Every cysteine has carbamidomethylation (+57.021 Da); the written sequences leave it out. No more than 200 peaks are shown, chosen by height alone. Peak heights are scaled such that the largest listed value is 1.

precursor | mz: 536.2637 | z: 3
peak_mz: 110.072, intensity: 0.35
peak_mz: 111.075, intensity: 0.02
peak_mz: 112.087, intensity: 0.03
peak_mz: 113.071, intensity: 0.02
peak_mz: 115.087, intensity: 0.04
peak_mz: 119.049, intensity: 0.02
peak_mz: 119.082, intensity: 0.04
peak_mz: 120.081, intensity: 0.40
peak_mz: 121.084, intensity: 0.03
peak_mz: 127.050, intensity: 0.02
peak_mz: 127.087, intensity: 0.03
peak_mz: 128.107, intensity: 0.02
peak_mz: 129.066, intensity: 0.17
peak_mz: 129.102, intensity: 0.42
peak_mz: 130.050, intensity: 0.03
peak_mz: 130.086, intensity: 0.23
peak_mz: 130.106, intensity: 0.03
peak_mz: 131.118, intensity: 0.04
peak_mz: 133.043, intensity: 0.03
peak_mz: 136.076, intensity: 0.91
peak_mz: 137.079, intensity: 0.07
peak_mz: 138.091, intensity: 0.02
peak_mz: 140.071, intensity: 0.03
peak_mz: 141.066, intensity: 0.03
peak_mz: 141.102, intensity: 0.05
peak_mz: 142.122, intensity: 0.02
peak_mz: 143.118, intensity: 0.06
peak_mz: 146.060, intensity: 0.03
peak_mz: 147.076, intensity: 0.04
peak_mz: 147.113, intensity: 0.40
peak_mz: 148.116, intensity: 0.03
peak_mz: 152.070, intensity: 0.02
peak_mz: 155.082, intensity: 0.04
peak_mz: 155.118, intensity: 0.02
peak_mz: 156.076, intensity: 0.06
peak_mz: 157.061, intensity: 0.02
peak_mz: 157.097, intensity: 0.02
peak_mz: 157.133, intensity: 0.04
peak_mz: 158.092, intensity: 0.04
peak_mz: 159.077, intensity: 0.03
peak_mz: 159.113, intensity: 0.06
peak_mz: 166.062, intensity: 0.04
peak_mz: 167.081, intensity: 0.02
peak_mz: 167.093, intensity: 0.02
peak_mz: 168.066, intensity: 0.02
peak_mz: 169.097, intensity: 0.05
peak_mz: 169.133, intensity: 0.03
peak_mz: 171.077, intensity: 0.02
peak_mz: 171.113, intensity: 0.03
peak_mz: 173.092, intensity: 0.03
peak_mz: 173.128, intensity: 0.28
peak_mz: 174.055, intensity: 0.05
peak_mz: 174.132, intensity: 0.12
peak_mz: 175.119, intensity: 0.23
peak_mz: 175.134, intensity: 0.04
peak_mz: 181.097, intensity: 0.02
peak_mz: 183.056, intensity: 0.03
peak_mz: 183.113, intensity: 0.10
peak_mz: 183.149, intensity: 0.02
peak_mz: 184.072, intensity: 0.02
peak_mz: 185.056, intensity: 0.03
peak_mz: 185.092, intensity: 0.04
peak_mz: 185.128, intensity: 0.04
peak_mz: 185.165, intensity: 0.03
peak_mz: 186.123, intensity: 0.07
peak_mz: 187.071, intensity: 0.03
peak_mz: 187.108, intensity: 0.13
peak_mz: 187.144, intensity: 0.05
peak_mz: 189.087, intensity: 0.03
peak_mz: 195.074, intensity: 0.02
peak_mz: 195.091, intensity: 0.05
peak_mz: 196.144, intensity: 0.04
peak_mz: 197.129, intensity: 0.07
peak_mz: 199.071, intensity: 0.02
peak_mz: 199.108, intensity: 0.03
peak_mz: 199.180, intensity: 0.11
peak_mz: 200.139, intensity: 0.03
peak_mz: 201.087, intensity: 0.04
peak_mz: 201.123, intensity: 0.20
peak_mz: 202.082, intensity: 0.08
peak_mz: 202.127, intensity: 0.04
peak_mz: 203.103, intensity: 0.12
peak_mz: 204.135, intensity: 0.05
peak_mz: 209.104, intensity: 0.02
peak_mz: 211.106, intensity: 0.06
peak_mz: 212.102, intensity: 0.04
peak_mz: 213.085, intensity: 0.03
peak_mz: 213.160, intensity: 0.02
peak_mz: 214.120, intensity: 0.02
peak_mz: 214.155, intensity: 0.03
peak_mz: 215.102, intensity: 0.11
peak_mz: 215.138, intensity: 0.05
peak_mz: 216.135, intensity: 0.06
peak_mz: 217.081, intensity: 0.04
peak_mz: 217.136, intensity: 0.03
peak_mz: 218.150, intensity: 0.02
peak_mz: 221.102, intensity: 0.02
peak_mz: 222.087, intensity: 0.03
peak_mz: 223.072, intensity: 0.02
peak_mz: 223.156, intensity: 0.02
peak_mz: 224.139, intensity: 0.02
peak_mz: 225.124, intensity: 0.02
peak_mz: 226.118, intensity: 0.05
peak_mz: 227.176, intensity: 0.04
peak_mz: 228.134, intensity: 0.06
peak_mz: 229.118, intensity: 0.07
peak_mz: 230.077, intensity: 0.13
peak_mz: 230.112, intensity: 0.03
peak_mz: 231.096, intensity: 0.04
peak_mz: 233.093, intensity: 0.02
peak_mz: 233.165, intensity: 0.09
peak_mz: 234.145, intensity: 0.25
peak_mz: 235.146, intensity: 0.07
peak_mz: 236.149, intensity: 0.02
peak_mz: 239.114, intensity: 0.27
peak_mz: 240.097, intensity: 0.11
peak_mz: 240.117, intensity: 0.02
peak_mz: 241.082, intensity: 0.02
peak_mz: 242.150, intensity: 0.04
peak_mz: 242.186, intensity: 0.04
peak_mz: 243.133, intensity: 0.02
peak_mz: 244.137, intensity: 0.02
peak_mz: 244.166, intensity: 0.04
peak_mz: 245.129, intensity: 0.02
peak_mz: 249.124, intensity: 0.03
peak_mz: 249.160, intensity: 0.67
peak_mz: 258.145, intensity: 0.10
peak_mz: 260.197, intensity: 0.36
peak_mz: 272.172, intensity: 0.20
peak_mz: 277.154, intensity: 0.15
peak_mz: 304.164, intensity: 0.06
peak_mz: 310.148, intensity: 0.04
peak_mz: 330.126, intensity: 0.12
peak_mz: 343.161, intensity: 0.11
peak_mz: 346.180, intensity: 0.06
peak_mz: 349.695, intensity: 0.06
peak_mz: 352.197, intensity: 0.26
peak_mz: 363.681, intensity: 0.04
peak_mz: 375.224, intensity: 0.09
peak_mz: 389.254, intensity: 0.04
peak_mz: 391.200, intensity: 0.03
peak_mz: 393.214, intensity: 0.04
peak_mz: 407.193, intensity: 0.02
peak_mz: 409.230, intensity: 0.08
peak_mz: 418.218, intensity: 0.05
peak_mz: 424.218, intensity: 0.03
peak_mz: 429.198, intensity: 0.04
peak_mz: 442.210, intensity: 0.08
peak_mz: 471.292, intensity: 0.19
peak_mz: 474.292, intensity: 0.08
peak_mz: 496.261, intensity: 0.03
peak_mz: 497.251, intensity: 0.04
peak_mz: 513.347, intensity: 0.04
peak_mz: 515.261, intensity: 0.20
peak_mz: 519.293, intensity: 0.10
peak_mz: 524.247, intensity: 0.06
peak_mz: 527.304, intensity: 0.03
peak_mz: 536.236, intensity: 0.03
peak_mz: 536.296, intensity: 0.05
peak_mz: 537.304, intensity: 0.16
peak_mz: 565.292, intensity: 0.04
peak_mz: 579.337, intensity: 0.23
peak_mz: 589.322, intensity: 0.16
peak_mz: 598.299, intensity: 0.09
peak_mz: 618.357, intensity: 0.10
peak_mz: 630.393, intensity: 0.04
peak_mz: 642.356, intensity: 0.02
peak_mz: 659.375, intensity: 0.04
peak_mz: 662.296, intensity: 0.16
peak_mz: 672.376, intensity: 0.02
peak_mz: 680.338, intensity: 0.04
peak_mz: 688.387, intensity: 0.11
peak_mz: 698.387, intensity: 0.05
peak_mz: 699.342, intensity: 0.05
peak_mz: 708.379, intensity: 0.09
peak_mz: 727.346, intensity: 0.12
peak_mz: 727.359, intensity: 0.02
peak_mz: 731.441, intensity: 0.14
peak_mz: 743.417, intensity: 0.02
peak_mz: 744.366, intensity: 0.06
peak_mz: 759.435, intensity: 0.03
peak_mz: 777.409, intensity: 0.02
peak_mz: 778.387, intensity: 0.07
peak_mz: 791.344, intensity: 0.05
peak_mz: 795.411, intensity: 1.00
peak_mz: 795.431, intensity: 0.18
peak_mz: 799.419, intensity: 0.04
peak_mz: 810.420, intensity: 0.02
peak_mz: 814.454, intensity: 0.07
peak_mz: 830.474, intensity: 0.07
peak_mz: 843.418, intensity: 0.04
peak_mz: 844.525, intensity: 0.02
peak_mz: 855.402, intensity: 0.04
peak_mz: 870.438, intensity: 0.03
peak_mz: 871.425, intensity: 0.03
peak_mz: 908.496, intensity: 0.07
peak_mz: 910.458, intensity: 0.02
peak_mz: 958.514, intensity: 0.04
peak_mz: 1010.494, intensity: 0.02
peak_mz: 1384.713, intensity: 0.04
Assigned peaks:
y_1	147.11
y_2	260.20
y_3	375.22
y_4	474.29
y_5	589.32
y_6	688.39
b_2	239.11
b_3	352.20
b_4	515.26
b_5	662.30
b_6	791.34
y_1-H2O	129.10
y_1-NH3	130.09
y_2-H2O	242.19
y_7-NH3	799.42
y_12-H2O(2+)	744.37
b_2-H2O	221.10
b_4-H2O	497.25
b_5-CH4SO	598.30
b_6-CH4SO	727.35
b_7-CH4SO	855.40
int QVD	343.16
int VDVD	429.20
immonium H	110.07
immonium Y	136.08
immonium H M+1	111.08
y_1-H2O M+1	130.11
immonium Y M+1	137.08
y_1 M+1	148.12
b_2 M+1	240.12
Suggested sequence: THIYM(ox)EQVDVDLK (0.99)
PTMs: oxidation on M5 | Theoretical neutral mass: 1605.7709 Da | Share of listed intensity explained: 30% | Precursor neutral mass: 1605.769 Da

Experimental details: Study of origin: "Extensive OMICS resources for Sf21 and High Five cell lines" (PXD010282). The study's record names Spodoptera frugiperda and Trichoplusia ni. Experimental condition: strain: Sf21; material: cells; extract: tryptic peptides, high pH reversed-phase prefractionated; method: MaxQuant Andromeda peak list, HCD FTMS. Proteins were cut into peptides with trypsin. The software merged each recognised isotope cluster into one peak at charge 1.